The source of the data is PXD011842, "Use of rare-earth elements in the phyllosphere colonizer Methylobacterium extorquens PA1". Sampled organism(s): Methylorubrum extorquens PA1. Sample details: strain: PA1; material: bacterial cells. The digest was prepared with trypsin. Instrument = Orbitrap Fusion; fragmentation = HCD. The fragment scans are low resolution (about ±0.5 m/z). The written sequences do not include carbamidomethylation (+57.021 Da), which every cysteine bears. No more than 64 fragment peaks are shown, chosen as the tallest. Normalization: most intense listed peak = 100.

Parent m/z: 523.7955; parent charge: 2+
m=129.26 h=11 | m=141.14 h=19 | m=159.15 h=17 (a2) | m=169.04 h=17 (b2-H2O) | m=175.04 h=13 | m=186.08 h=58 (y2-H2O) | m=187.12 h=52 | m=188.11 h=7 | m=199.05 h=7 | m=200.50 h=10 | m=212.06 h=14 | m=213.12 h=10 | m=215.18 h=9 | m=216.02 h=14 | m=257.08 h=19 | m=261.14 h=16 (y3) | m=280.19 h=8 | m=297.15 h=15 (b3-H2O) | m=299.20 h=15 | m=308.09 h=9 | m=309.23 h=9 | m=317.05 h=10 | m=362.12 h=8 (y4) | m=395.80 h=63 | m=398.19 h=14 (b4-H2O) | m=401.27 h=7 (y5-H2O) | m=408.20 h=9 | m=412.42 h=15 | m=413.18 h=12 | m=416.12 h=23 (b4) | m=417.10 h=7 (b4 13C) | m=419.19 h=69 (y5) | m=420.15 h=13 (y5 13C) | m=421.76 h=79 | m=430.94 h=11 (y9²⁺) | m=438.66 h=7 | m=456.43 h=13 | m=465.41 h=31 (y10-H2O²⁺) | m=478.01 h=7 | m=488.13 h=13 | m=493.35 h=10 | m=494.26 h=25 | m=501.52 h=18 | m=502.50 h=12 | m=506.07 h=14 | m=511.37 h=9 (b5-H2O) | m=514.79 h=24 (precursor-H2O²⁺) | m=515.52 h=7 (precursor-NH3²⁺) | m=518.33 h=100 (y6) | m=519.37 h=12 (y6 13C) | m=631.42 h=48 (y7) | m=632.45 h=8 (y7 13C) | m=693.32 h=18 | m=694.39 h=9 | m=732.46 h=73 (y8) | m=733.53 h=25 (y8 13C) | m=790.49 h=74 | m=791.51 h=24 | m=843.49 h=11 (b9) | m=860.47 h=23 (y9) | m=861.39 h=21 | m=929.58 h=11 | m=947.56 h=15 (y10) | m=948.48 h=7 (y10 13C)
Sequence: VSQTIVGTGGK
Match probability: 99%
Next best: none close
PTMs: none
Theoretical neutral mass: 1045.5768 Da
Explained intensity: 49%
Bond coverage: 9 of 10
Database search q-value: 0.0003
Neutral mass: 1045.576 Da
Stretches of unproven order: G10-K11